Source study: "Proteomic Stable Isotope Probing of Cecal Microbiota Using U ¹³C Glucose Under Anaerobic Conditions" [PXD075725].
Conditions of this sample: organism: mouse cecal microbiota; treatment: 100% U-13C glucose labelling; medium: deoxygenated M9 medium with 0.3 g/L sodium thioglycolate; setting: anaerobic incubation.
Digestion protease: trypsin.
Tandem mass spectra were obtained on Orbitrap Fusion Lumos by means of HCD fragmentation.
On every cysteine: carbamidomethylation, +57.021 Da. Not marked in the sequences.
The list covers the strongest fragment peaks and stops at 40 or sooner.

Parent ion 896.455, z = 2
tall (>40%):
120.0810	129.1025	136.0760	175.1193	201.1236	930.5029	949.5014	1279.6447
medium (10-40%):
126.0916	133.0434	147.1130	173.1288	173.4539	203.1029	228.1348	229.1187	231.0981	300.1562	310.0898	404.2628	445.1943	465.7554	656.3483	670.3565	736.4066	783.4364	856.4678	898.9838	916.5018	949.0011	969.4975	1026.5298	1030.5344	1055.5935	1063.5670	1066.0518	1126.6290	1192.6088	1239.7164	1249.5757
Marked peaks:
imm. F: 120.0810
y1: 175.1193
b3: 300.1562
y6: 656.3483
y8: 916.5018
y9: 1063.5670
y10: 1192.6088
y11: 1279.6447
Rank 1: EGLNVSEFFLSTHGVR
Match probability: 90%
Alternative assignments: -
Modifications: none
Molecular formula: C80H122N22O25
Intensity explained: 23%
Bonds covered: 7 of 15
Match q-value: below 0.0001
Order not shown by the fragments: E1-L3, N4-V5, F9-L10, S11-V15